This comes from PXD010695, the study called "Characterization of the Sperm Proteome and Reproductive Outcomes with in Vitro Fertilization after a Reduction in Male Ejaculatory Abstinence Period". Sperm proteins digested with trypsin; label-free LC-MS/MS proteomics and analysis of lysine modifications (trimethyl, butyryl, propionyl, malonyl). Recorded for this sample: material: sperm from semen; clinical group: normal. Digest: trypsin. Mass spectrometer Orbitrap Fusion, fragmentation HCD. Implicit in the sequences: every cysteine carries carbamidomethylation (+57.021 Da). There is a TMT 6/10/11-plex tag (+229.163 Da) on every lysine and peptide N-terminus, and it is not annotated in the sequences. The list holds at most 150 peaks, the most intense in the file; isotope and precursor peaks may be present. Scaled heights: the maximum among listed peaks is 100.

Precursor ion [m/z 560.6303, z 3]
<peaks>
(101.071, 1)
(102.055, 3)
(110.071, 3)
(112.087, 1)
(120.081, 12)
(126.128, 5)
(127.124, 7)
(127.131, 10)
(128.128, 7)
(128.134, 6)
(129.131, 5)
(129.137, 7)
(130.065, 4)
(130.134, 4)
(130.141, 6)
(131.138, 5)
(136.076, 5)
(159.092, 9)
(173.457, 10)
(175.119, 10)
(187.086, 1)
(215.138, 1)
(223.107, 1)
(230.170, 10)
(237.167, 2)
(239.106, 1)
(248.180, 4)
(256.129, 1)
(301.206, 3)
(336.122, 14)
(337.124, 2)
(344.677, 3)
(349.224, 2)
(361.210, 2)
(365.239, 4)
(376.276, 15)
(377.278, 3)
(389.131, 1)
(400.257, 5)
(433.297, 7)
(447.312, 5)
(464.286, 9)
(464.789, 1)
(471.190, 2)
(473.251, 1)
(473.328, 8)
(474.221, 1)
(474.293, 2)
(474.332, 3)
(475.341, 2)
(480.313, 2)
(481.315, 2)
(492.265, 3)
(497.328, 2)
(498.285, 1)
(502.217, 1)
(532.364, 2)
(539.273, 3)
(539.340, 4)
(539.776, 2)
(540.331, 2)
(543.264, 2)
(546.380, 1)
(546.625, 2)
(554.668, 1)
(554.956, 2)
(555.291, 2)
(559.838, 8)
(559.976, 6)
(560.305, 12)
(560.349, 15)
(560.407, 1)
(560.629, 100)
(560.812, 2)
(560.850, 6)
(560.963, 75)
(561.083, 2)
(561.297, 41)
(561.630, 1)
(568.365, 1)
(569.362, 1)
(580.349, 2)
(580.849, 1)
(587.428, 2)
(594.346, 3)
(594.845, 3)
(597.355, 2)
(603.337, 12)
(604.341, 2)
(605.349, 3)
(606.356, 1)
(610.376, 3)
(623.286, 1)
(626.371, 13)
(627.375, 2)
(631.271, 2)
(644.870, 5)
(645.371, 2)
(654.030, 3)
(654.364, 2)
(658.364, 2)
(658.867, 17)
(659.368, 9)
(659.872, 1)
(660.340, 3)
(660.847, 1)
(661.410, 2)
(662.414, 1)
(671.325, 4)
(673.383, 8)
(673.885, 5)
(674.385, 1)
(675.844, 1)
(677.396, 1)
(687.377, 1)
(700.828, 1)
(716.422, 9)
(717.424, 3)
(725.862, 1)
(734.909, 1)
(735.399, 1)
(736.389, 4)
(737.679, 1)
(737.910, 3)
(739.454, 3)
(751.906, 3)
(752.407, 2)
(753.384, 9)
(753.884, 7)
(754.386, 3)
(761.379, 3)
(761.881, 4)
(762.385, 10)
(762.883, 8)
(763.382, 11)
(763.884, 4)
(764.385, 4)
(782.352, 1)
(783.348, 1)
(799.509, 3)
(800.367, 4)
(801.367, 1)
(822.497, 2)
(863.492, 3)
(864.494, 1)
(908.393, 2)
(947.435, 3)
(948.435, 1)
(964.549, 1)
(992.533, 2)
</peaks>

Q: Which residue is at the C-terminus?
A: R, that is, arginine.

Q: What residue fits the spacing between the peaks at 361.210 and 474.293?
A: The residue matching the gap of 113.083 is leucine or isoleucine (L/I), residue mass 113.084.

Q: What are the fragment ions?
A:
mz,ion
101.071,Imm-Q
102.055,Imm-E
112.087,Imm-R-NH3
120.081,Imm-F
126.128,tag reporter
127.124,tag reporter
127.131,tag reporter
128.128,tag reporter
128.134,tag reporter
129.131,tag reporter
129.137,tag reporter
130.134,tag reporter
130.141,tag reporter
131.138,tag reporter
175.119,y1
230.170,whole tag
344.677,y5²⁺
361.210,b1
474.221,y7-NH3²⁺
474.293,b2
539.273,y8²⁺
539.776,y8²⁺ M+1
543.264,y4-NH3
554.956,parent-NH3³⁺
555.291,parent-NH3³⁺ M+1
560.629,parent³⁺
560.963,parent³⁺ M+1
561.297,parent³⁺ M+2
561.630,parent³⁺ M+3
603.337,b3
604.341,b3 M+1
660.340,y10²⁺
660.847,y10²⁺ M+1
671.325,y5-NH3
716.422,b4
717.424,b4 M+1
753.384,b10²⁺
753.884,b10²⁺ M+1
754.386,b10²⁺ M+2
800.367,y6-NH3
801.367,y6-NH3 M+1
863.492,b5
864.494,b5 M+1
947.435,y7-NH3
948.435,y7-NH3 M+1
992.533,b6

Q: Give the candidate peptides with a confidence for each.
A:
1. MLELFEQNRDR (0.99)

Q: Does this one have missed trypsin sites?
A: 1, on the C-terminal side of R9.